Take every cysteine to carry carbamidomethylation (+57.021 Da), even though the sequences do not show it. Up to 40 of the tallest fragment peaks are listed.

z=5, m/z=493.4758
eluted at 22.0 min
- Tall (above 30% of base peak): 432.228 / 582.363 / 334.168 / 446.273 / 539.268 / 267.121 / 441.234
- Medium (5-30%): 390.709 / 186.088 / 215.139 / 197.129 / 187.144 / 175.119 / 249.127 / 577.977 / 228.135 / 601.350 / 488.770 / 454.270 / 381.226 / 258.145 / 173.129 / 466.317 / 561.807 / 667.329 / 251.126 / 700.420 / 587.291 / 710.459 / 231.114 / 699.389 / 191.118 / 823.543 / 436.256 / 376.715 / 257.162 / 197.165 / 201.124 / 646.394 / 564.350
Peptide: RTGSHQITIQFANADLKPPIQK
Posterior probability: 90%
Share of listed intensity explained: 63%
Bond coverage: 8 of 21
Source protein: Protein translocase subunit SecD (secD, A0A0K2GGE0)
Location: 95-116
Organism: Nitrospira moscoviensis
Precursor neutral mass: 2462.343 Da
What each peak is:
186.088 AN internal
187.144 IT-CO internal
197.129 IT-H2O internal
215.139 IT internal
257.162 y2-H2O
258.145 y2-NH3
334.168 b6 2+
390.709 b7 2+
432.228 b8-H2O 2+
436.256 PPIQ internal
441.234 b8 2+
454.270 DLKP internal
488.770 b9-H2O 2+
539.268 b5
561.807 b10 2+
582.363 y5
667.329 b6
710.459 y6
823.543 y7

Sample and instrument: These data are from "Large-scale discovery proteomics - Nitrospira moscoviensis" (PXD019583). The sample was obtained from Nitrospira moscoviensis. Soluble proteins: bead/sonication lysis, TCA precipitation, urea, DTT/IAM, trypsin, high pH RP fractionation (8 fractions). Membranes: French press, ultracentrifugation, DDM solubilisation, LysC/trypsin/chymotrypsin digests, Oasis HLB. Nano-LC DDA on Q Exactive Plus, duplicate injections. Sample conditions: strain: M-1; genome: NZ_CP011801.1; material: cells; medium: NOB mineral salts medium with nitrite; setting: membrane bioreactor, steady state; extract: membrane protein fraction (DDM solubilised). Peptides were produced with trypsin as the protease.